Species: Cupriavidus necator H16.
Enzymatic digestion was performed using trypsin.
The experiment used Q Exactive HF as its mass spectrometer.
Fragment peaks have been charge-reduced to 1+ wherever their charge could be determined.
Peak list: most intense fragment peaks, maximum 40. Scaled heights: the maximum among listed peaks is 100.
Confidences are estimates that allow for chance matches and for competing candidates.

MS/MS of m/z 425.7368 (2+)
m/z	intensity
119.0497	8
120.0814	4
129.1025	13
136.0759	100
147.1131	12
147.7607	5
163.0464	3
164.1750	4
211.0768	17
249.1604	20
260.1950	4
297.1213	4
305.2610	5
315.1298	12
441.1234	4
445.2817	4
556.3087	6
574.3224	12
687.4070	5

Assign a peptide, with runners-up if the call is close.
* YIENALK [near certain]

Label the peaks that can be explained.
129.10 → y1-H2O
136.08 → Imm-Y
147.11 → y1
249.16 → a2
260.20 → y2
297.12 → int(ENA-H2O)
315.13 → int(ENA)
445.28 → y4
556.31 → y5-H2O
574.32 → y5
687.41 → y6

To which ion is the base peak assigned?
The signal at m/z 136.0759 corresponds to Imm-Y, namely the immonium ion of tyrosine.

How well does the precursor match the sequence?
Calc. m/z 425.7371, error -0.7 ppm.

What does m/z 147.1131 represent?
The peak at m/z 147.1131 comes from y1, that is, the last residue (K), charge 1+.

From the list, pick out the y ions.
y1, y2, y4, y5 and y6.